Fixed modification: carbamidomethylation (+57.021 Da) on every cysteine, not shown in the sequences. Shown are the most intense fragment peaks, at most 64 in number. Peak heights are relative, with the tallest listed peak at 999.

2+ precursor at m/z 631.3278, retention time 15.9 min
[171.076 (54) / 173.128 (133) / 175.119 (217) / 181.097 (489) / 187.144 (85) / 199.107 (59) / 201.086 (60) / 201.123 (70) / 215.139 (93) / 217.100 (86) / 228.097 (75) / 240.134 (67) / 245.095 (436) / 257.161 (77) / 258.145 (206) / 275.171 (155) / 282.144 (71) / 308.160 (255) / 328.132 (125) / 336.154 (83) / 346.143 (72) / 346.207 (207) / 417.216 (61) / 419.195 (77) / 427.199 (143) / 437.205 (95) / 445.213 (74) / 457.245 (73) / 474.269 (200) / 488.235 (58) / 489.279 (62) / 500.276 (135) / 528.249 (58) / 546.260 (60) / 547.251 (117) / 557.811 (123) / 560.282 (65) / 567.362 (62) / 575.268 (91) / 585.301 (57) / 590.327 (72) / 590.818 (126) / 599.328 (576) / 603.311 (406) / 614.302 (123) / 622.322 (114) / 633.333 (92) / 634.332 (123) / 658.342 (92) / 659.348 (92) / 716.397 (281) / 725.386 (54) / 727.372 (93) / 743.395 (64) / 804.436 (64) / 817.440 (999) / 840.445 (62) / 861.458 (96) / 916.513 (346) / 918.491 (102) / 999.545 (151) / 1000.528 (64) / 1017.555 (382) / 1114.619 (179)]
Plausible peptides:
* M[Oxidation]PTVTIEQAQK (high)
Mods: oxidation on M1; Theoretical neutral mass: 1260.6384 Da; Error: +2.1 ppm; Share of listed intensity explained: 73%; Cleavages seen: 9 of 10; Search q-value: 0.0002; Measured neutral mass: 1260.641 Da; Order not shown by the fragments: Q10-K11
Peaks accounted for:
mz,ion
173.128,internal-TV-CO
181.097,b2-CH4SO
187.144,internal-TI-CO
199.107,internal-PT
201.123,internal-TV
215.139,internal-TI
217.100,a2
245.095,b2
257.161,y2-H2O
258.145,y2-NH3
275.171,y2
282.144,b3-CH4SO
328.132,b3-H2O
346.143,b3
346.207,y3
417.216,a4
427.199,b4-H2O
445.213,b4
457.245,y4-NH3
474.269,y4
500.276,y9-H2O²⁺
528.249,b5-H2O
546.260,b5
557.811,y10²⁺
585.301,y5-H2O
599.328,parent-CH4SO²⁺
603.311,y5
622.322,parent-H2O²⁺
659.348,b6
716.397,y6
817.440,y7
916.513,y8
999.545,y9-H2O
1000.528,y9-NH3
1017.555,y9
1114.619,y10

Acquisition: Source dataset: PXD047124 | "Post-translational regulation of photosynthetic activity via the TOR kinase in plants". Sample source (organism): Nicotiana benthamiana. Sample details: material: leaf; treatment: biotin labelling; time: 30 min; extract: streptavidin enrichment of biotinylated proteins. Proteolysis was carried out with trypsin. The fragmentation method was HCD, and the measurements were made on Q Exactive.